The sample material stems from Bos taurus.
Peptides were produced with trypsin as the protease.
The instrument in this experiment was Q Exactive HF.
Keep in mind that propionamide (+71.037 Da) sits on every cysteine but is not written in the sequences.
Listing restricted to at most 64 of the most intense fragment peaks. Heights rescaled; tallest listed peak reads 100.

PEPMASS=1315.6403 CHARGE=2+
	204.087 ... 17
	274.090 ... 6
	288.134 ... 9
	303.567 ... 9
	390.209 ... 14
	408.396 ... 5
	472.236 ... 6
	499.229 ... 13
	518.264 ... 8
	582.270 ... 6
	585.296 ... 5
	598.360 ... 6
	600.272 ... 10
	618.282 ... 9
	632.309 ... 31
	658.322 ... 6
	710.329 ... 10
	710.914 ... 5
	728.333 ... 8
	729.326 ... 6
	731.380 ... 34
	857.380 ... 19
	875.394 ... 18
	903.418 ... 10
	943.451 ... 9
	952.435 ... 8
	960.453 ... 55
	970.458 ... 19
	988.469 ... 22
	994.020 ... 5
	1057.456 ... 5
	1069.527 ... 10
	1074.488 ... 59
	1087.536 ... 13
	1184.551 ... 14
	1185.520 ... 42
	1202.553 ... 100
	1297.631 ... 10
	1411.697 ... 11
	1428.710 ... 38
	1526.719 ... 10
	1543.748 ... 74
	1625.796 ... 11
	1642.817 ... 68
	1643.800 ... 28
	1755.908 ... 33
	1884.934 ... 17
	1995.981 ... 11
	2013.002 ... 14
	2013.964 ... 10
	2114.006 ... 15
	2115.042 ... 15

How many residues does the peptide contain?
It contains 24 residues.

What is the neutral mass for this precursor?
M = (m/z − 1.00728) × 2 = 2629.266 Da.

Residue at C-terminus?
Arginine, i.e. R.

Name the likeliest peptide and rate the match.
AGTTWTQEIVDLIQNGGDVNQSQR - 0.99

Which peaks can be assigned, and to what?
390.209 [y3], 518.264 [y4], 632.309 [y5], 731.380 [y6], 903.418 [y8], 960.453 [y9], 1074.488 [y10], 658.322 [y12^2], 1543.748 [y14], 1642.817 [y15], 1755.908 [y16], 1884.934 [y17], 2013.002 [y18], 2114.006 [y19], 618.282 [b6], 875.394 [b8], 988.469 [b9], 1087.536 [b10], 1202.553 [b11], 1428.710 [b13], 1057.456 [y10-NH3], 1526.719 [y14-NH3], 1625.796 [y15-NH3], 1995.981 [y18-NH3], 499.229 [b5-H2O], 600.272 [b6-H2O], 728.333 [b7-H2O], 729.326 [b7-NH3], 857.380 [b8-H2O], 970.458 [b9-H2O], 1069.527 [b10-H2O], 1184.551 [b11-H2O], 1185.520 [b11-NH3], 1297.631 [b12-H2O], 1411.697 [b13-NH3], 288.134 [int. TW], 472.236 [int. TQEI]

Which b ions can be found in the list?
b6, b8, b9, b10, b11 and b13.

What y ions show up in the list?
y3, y4, y5, y6, y8, y9, y10, y12, y14, y15, y16, y17, y18 and y19.